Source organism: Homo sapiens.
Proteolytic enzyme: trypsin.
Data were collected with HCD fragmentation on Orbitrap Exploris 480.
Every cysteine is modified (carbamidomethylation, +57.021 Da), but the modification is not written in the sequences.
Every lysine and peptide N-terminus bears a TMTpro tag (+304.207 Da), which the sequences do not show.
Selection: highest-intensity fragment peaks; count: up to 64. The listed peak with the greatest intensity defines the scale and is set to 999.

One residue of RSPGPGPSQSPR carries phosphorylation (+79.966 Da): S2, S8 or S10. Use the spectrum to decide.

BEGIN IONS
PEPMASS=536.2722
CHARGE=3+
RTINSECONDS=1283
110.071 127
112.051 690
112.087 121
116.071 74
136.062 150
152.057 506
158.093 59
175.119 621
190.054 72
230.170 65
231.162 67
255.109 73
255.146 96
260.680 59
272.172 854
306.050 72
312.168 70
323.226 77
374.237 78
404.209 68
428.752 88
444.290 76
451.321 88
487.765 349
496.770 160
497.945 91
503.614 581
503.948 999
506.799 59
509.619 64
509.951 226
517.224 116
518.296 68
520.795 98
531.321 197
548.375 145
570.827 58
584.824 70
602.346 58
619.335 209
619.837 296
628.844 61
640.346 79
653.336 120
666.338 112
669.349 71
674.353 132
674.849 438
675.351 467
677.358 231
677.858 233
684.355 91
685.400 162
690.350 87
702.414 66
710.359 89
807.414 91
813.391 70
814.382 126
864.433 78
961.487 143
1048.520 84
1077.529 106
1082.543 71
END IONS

The assignment to S10 agrees with b8++ at 520.795 and b9++ at 584.824, while the assignment to S8 does not. Ion evidence (b6++ at 428.752, b8++ at 520.795 and b9++ at 584.824) fits S10, not S2. Site = S10; peptide = RSPGPGPSQS[+79.9663]PR.

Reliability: 99%
Annotation: 112.087 -> immonium R-NH3; 158.093 -> y1-NH3+; 175.119 -> y1+; 231.162 -> b1++; 255.146 -> y2-NH3+; 272.172 -> y2+; 404.209 -> y8-H3PO4++; 428.752 -> b6++; 503.614 -> precursor-H3PO4+++; 503.948 -> precursor-H3PO4+++ iso1; 520.795 -> b8++; 531.321 -> b2-NH3+; 584.824 -> b9++; 619.335 -> b10-H3PO4++; 619.837 -> b10-H3PO4++ iso1; 653.336 -> y6-H3PO4+; 685.400 -> b4-NH3+; 710.359 -> y7-H3PO4+; 807.414 -> y8-H3PO4+; 864.433 -> y9-H3PO4+; 961.487 -> y10-H3PO4+; 1048.520 -> y11-H3PO4+